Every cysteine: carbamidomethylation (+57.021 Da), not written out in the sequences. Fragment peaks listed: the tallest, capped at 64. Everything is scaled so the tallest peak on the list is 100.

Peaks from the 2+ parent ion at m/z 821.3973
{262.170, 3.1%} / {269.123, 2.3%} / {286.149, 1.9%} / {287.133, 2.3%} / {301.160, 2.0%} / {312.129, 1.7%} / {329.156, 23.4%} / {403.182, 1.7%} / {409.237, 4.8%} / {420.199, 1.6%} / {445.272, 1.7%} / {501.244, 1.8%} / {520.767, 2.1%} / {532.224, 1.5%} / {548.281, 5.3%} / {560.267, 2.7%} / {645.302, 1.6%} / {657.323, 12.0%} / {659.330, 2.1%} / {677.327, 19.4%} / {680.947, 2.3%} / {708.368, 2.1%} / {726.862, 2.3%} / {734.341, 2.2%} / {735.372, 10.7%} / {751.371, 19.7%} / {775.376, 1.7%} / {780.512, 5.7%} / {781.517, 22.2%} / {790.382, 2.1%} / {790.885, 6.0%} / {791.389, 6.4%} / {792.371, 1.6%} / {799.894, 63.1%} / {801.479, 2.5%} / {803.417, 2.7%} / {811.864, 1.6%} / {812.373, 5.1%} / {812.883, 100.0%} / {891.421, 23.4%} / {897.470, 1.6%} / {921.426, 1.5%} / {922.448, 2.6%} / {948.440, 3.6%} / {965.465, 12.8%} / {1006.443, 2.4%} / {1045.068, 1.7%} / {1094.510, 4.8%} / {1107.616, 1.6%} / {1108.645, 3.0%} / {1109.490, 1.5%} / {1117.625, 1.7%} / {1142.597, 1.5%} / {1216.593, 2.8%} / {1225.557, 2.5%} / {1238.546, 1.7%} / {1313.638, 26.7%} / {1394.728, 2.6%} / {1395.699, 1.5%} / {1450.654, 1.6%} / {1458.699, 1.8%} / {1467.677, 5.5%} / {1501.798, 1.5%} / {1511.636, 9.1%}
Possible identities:
  [Carbamyl]-ERPPLDVDEMLER 0.99
Mods: carbamylation on the N-terminus
Calculated mass: 1640.7828 Da
Mass error: -1.7 ppm
Backbone bonds with an ion: 10 of 12
Protein match: NACHT, LRR and PYD domains-containing protein 2 (NLRP2, Q9NX02)
Neutral mass: 1640.780 Da
Stretches of unproven order: V7-D8, L11-E12
Interpreted peaks:
* 286.149 = y2-H2O
* 287.133 = y2-NH3
* 301.160 = a2
* 312.129 = b2-NH3
* 329.156 = b2
* 548.281 = y4
* 560.267 = y9++
* 657.323 = y11++
* 677.327 = y5
* 726.862 = y12-NH3++
* 734.341 = b12++
* 735.372 = y12++
* 751.371 = b6
* 812.883 = precursor-NH3++
* 891.421 = y7
* 948.440 = b8-NH3
* 965.465 = b8
* 1006.443 = y8
* 1094.510 = b9
* 1216.593 = y10
* 1225.557 = b10
* 1313.638 = y11
* 1450.654 = b12-NH3
* 1467.677 = b12

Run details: The sample material stems from Homo sapiens. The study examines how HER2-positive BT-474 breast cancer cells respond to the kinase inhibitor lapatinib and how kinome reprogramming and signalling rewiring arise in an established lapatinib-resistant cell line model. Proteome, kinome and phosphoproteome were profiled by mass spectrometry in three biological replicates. The protease used was trypsin. Fragmented by HCD.